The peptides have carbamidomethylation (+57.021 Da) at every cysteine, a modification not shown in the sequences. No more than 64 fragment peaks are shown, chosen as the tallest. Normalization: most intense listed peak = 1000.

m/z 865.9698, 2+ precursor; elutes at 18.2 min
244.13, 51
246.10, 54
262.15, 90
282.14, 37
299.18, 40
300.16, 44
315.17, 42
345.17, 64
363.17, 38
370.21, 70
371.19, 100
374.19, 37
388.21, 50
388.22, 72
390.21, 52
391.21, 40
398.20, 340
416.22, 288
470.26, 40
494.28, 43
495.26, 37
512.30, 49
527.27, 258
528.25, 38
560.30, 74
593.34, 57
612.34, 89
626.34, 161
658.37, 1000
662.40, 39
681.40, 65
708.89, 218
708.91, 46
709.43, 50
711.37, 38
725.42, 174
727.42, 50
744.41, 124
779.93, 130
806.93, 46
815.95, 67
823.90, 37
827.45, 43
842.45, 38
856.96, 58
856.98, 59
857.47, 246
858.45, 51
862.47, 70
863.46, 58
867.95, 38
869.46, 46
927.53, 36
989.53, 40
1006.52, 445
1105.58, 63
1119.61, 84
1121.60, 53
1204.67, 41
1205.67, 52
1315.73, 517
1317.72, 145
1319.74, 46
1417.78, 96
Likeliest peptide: TAAATPVLGSHVVHQSR
Match probability: 99%
Modifications: none
Formula: C74H123N25O23
Monoisotopic mass: 1729.9224 Da
Precursor mass error: +1.5 ppm
Intensity explained: 71%
Bond coverage: 12 of 16
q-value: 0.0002
Precursor neutral mass: 1729.925 Da
Peptide ends: one end was not made by the enzyme
Interpreted peaks: 658.37 -> y12²⁺ | 1315.73 -> y12 | 1006.52 -> b11 | 398.20 -> b5-H2O | 416.22 -> b5 | 527.27 -> y4 | 857.47 -> precursor-NH3²⁺ | 708.89 -> y13²⁺ | 725.42 -> b8 | 626.34 -> y5 | 779.93 -> y15²⁺ | 744.41 -> y14²⁺ | 262.15 -> y2 | 612.34 -> b7 | 1119.61 -> y10 | 560.30 -> y10²⁺ | 862.47 -> y7 | 1105.58 -> b12 | 856.96 -> precursor-H2O²⁺ | 390.21 -> y3 | 1205.67 -> b13+i | 244.13 -> b3 | 869.46 -> b10 | 806.93 -> y16-NH3²⁺ | 315.17 -> b4 | 1204.67 -> b13 | 495.26 -> b6-H2O

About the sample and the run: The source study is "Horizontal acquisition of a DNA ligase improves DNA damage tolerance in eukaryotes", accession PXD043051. The sample under study is from Adineta vaga. Sample details: material: whole animal soluble protein extract. The sample was digested using trypsin. Spectrometer: timsTOF Pro.